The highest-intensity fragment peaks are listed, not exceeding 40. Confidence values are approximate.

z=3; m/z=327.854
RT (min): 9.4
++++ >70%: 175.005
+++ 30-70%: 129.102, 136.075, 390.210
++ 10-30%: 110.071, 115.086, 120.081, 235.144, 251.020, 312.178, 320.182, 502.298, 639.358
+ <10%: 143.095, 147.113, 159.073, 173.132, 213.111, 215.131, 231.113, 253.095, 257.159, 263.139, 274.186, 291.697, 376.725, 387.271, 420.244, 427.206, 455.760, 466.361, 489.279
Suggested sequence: AASLHDIVR
Chance of being right: 0.99
PTMs: none; Formula: C42H72N14O13; Cleavages seen: 7 of 8; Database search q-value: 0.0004; Cleavage: one end was not made by the enzyme
Assigned peaks: imm H (110.071), a2 (115.086), y2-NH3 (257.159), y2 (274.186), y5++ (320.182), y6++ (376.725), y3 (387.271), y7++ (420.244), y8++ (455.760), y4 (502.298), y5 (639.358)

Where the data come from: Proteolysis was carried out with trypsin.